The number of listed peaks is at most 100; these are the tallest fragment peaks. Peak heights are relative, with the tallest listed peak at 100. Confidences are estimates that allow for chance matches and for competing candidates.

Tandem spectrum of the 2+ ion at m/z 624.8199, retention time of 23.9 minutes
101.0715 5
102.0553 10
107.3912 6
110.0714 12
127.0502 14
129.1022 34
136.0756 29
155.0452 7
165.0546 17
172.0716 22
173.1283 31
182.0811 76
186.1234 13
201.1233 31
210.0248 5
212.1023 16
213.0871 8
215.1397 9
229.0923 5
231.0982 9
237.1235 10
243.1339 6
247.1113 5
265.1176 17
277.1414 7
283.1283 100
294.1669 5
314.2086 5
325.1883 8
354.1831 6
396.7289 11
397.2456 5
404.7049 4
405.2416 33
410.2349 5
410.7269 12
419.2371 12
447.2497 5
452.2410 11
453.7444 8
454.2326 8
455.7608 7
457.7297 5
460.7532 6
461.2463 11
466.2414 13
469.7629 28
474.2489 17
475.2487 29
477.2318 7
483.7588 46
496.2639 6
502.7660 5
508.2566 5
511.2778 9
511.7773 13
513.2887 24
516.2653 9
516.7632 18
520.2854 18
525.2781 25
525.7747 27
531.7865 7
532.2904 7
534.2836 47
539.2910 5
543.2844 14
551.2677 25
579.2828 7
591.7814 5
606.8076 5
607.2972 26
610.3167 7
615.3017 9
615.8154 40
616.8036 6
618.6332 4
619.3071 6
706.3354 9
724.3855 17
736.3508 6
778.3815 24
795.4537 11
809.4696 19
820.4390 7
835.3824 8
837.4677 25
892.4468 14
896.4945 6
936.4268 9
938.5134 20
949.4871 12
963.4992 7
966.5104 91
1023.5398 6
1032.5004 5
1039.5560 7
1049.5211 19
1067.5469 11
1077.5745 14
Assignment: GNGKRPNLETY (prob. 0.99)
PTMs: none; Monoisotopic mass: 1247.6258 Da; Mass error: -0.5 ppm; Cleavages seen: 8 of 10; Protein match: Ganglioside-induced differentiation-associated protein 1 (GDAP1, Q8TB36); Protein positions: 269-279; Taxon: Homo sapiens; Precursor neutral mass: 1247.625 Da
Peak assignments:
* 102.06 = imm(E)
* 136.08 = imm(Y)
* 155.05 = b2-NH3
* 172.07 = b2
* 182.08 = y1
* 186.12 = internal GK
* 212.10 = internal PN
* 213.09 = internal ET-H2O
* 215.14 = internal LE-CO
* 229.09 = b3
* 231.10 = internal ET
* 243.13 = internal LE
* 265.12 = y2-H2O
* 283.13 = y2
* 325.19 = internal PNL
* 354.18 = b7-NH3²⁺
* 410.23 = b8-H2O²⁺
* 410.73 = b8-NH3²⁺
* 419.24 = b8²⁺
* 454.23 = internal PNLE
* 475.25 = b9-NH3²⁺
* 483.76 = b9²⁺
* 496.26 = b5-NH3
* 513.29 = b5
* 525.28 = b10-H2O²⁺
* 525.77 = b10-NH3²⁺
* 534.28 = b10²⁺
* 539.29 = y9²⁺
* 615.82 = prec-H2O²⁺
* 724.39 = b7
* 736.35 = y6
* 809.47 = a8
* 820.44 = b8-NH3
* 837.47 = b8
* 892.45 = y7
* 938.51 = a9
* 949.49 = b9-NH3
* 966.51 = b9
* 1077.57 = y9

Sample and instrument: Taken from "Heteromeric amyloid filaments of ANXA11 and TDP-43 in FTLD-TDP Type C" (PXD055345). Taxonomy: Homo sapiens. Conditions of this sample: material: prefrontal cortex, sarkosyl-insoluble filament extract; clinical group: FTLD-TDP type C; extract: sarkosyl-insoluble, chymotrypsin digest; fraction: 1. Proteolytic enzyme: chymotrypsin. Acquisition details: instrument Q Exactive Plus, fragmentation HCD.